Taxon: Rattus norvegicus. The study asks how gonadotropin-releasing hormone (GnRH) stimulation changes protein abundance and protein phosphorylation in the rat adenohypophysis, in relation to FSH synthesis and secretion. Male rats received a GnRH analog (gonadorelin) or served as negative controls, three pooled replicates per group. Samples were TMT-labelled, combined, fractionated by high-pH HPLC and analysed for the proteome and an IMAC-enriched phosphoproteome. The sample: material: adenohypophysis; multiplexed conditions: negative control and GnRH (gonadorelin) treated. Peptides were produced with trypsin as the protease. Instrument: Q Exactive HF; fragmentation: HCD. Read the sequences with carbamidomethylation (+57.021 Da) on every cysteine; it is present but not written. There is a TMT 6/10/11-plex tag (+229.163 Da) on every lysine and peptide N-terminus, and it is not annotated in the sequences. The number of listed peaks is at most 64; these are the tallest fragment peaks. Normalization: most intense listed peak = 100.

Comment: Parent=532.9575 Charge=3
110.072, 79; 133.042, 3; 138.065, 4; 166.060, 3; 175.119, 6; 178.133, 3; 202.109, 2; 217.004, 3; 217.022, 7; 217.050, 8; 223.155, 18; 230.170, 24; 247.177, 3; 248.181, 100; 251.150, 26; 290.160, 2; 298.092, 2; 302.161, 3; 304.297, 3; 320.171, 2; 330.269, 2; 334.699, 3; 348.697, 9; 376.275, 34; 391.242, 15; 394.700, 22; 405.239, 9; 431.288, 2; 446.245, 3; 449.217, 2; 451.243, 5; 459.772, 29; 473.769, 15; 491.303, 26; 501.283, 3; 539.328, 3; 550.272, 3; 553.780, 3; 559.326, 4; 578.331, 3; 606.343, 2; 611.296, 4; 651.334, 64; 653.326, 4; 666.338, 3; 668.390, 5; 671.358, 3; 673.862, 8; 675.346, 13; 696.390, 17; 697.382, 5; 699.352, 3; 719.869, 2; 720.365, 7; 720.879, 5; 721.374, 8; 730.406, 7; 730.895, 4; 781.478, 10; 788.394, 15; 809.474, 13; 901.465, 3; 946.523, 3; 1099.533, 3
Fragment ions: Imm-H 110.072 | Imm-C(cam) 133.042 | internal-LH-CO 223.155 | whole tag 230.170 | internal-LH 251.150 | b4++ 348.697 | y1 376.275 | y4++ 394.700 | b5++ 405.239 | y5++ 451.243 | b6++ 473.769 | y2 491.303 | y7-H2O++ 550.272 | b7++ 553.780 | b8++ 611.296 | y3 651.334 | a4 668.390 | b4 696.390 | a5 781.478 | y4 788.394 | b5 809.474 | y5 901.465 | b6 946.523 | y7-H2O 1099.533
Top candidate: HLSELHCDK
Posterior probability: 95%
Modifications: only the fixed ones
Calculated mass: 1595.8496 Da
Share of listed intensity explained: 58%
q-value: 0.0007
Cleavage: one end was not made by the enzyme
Residues whose order the peaks leave open: H1-E4